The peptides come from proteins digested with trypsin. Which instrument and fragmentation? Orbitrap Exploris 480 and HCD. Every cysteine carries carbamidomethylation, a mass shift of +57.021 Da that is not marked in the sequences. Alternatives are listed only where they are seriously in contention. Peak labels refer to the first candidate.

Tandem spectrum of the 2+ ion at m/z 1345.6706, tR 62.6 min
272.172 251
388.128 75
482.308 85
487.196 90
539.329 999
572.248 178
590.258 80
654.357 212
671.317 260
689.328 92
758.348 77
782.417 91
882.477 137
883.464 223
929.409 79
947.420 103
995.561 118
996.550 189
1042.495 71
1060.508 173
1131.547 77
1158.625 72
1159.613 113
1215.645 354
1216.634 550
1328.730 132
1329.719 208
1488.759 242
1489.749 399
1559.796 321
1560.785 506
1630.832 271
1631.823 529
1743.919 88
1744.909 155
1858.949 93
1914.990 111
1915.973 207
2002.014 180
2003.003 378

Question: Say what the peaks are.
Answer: {"272.172": "y_2 +PR", "482.308": "y_4 +PL", "539.329": "y_5 +G", "882.477": "y_8 +TQN", "995.561": "y_9 +L", "1158.625": "y_10 +Y", "1215.645": "y_11 +G", "1328.730": "y_12 +I", "1488.759": "y_13 +C", "1559.796": "y_14 +A", "1630.832": "y_15 +A", "1743.919": "y_16 +L", "1914.990": "y_18 +GN", "2002.014": "y_19 +S", "590.258": "b_6", "689.328": "b_7 +V", "947.420": "b_10 +SGN", "1060.508": "b_11 +L", "1131.547": "b_12 +A", "572.248": "b_6-H2O", "671.317": "b_7-H2O", "758.348": "b_8-H2O", "929.409": "b_10-H2O", "1042.495": "b_11-H2O", "1631.823": "y_15 M+1", "1744.909": "y_16 M+1", "2003.003": "y_19 M+1"}

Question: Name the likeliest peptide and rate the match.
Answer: ALSCGTVSGNLAACIGYLTQNGPLPR, probability 99%

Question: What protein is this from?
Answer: Non-specific lipid-transfer protein 1 (LTP1, Q42614, Brassica napus), residues 26 to 51 (shared; other genes: 7).

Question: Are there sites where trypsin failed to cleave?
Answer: It has none.

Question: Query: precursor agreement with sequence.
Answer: Theory gives m/z 1345.6731; the error is then -1.8 ppm.